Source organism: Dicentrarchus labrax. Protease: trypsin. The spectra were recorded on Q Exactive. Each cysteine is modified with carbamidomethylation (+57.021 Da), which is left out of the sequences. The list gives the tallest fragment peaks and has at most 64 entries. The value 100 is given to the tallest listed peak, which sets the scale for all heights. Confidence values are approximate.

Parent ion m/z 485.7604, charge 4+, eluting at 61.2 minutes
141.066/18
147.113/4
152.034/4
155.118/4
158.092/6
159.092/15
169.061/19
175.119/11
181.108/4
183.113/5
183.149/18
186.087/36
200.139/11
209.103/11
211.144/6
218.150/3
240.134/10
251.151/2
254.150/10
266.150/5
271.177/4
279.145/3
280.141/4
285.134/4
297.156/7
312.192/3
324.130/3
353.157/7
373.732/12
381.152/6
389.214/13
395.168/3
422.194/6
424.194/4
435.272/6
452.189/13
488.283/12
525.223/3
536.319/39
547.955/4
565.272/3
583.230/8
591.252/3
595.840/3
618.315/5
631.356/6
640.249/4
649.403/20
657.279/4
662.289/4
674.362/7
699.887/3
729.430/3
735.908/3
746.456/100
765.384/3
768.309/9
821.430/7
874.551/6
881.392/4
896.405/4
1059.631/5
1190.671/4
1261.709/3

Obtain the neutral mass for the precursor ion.
The calculation (m/z − 1.00728) × 4 returns 1939.012 Da.

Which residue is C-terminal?
Arginine (R)

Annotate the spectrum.
* 175.119 = y1
* 435.272 = y3
* 536.319 = y4
* 649.403 = y5
* 746.456 = y6
* 373.732 = y6^2
* 874.551 = y7
* 1059.631 = y9
* 1190.671 = y10
* 595.840 = y10^2
* 1261.709 = y11
* 631.356 = y11^2
* 699.887 = y12^2
* 821.430 = y15^2
* 547.955 = y15^3
* 186.087 = b2
* 881.392 = b9
* 729.430 = y6-NH3
* 169.061 = b2-NH3
* 662.289 = b7-NH3
* 158.092 = a2
* 271.177 = a3
* 181.108 = AH-CO internal
* 183.149 = PI-CO internal
* 209.103 = AH internal
* 211.144 = PI internal
* 280.141 = AHA internal
* 312.192 = PIT internal
* 324.130 = DAH internal
* 381.152 = GDAH internal
* 395.168 = DAHA internal

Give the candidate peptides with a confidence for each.
ANIGDAHAMGQKPITFLR (99%)
Probable second peptide in the scan: FHHLTFWVGNAK/3 at m/z 486.25, with y1 147.113, y2 218.150, b2 285.134, y4 389.214, b3 422.194, y5 488.283, y6 674.362